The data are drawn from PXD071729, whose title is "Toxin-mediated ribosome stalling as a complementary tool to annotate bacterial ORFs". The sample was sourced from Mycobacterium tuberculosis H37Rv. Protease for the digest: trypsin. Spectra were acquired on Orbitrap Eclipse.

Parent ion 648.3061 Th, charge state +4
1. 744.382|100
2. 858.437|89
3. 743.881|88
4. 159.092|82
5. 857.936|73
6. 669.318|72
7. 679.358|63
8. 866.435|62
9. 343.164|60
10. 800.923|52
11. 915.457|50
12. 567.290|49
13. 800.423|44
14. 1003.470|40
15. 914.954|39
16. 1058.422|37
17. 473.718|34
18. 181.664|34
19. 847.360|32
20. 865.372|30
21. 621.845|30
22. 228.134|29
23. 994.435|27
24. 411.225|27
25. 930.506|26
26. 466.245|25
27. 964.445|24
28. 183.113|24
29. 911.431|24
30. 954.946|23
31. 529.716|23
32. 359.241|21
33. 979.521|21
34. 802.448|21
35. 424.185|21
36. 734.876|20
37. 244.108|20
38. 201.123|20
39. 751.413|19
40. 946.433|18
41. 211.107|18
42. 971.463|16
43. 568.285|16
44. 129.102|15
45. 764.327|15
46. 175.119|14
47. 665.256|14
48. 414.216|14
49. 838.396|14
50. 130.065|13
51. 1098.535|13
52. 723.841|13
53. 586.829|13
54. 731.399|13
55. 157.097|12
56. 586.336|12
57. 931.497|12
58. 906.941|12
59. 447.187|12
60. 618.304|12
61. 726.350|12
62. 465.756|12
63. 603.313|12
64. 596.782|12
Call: VGWAGNPSFDLFKLPEEHDEM[Oxidation]R
Estimated probability: 90%
Modifications: oxidation on M21
Calculated monoisotopic mass: 2589.1958 Da
Precursor mass error: -0.2 ppm
Bond coverage: 8 of 21
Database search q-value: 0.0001
Organism: Mycobacterium tuberculosis
Precursor neutral mass: 2589.195 Da
Stretches of unproven order: V1-G2, W3-A4, G5-N6, F9-L11, F12-L14, P15-M21
Interpreted peaks:
1. 744.382|100 unassigned
2. 858.437|89 unassigned
3. 743.881|88 unassigned
4. 159.092|82 imm. W
5. 857.936|73 unassigned
6. 669.318|72 y16+++
7. 679.358|63 unassigned
8. 866.435|62 unassigned
9. 343.164|60 unassigned
10. 800.923|52 unassigned
11. 915.457|50 unassigned
12. 567.290|49 unassigned
13. 800.423|44 unassigned
14. 1003.470|40 y16++
15. 914.954|39 unassigned
16. 1058.422|37 y8
17. 473.718|34 unassigned
18. 181.664|34 unassigned
19. 847.360|32 unassigned
20. 865.372|30 unassigned
21. 621.845|30 unassigned
22. 228.134|29 unassigned
23. 994.435|27 unassigned
24. 411.225|27 unassigned
25. 930.506|26 unassigned
26. 466.245|25 unassigned
27. 964.445|24 unassigned
28. 183.113|24 unassigned
29. 911.431|24 y14++
30. 954.946|23 y15++
31. 529.716|23 y8++
32. 359.241|21 unassigned
33. 979.521|21 unassigned
34. 802.448|21 unassigned
35. 424.185|21 unassigned
36. 734.876|20 unassigned
37. 244.108|20 unassigned
38. 201.123|20 unassigned
39. 751.413|19 unassigned
40. 946.433|18 y15-NH3++
41. 211.107|18 unassigned
42. 971.463|16 unassigned
43. 568.285|16 unassigned
44. 129.102|15 a2
45. 764.327|15 unassigned
46. 175.119|14 y1
47. 665.256|14 unassigned
48. 414.216|14 b4
49. 838.396|14 unassigned
50. 130.065|13 unassigned
51. 1098.535|13 unassigned
52. 723.841|13 y11++
53. 586.829|13 unassigned
54. 731.399|13 unassigned
55. 157.097|12 b2
56. 586.336|12 unassigned
57. 931.497|12 unassigned
58. 906.941|12 unassigned
59. 447.187|12 int PSFD
60. 618.304|12 unassigned
61. 726.350|12 unassigned
62. 465.756|12 unassigned
63. 603.313|12 unassigned
64. 596.782|12 unassigned
Probable co-eluting peptide: EHPDDAVTVLDALTYAGR, 3+, precursor 648.32. Ions: y4 (466.25), y5 (567.29), b6 (665.26), y7 (751.41), b7 (764.33), b8 (865.37), y8 (866.44), b9 (964.45), y9 (979.52)